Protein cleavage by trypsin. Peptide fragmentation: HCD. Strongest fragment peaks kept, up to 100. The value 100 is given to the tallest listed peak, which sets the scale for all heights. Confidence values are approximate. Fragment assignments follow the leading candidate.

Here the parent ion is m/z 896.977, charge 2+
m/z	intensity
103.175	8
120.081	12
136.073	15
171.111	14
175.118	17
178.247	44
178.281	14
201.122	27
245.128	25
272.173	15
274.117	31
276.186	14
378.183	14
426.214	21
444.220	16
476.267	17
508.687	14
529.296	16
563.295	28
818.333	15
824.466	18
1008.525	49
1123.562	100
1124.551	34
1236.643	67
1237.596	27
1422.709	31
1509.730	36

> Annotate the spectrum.
476.267 → y4
563.295 → y5
1008.525 → y9
1123.562 → y10
1236.643 → y11
1422.709 → y12
1509.730 → y13
171.111 → b2
201.122 → int IS
274.117 → int SW
444.220 → int GISW
120.081 → F immonium

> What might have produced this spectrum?
IGISWIDGQFLSESLK
ID confidence: 99%